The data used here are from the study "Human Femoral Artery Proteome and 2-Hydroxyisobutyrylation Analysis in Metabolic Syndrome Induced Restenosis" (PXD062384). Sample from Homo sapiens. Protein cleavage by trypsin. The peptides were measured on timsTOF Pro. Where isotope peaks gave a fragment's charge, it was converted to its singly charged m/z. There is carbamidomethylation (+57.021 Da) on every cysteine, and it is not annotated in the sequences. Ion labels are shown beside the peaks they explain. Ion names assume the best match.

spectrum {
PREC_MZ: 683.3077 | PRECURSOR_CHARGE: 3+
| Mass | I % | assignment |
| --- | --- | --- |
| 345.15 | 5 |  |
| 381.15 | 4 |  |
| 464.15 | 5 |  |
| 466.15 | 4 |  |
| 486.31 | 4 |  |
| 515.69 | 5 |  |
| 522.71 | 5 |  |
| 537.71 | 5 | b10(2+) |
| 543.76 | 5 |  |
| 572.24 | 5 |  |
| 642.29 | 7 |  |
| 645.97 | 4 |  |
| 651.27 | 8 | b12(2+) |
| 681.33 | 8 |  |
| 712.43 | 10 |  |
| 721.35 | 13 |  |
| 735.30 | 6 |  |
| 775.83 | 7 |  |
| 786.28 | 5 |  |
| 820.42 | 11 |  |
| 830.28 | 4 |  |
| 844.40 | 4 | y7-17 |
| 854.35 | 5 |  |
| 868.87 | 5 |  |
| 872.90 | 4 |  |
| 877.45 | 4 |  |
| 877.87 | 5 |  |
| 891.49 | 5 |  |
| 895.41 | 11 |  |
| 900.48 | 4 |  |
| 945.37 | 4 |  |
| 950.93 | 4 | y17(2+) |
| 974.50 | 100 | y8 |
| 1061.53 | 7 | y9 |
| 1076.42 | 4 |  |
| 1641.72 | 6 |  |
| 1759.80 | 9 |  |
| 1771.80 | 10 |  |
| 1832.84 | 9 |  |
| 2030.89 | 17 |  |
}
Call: M(ox)AGCGEIDHSINM(ox)LPTNR [possible, 60%]
Neutral mass: 2046.901 Da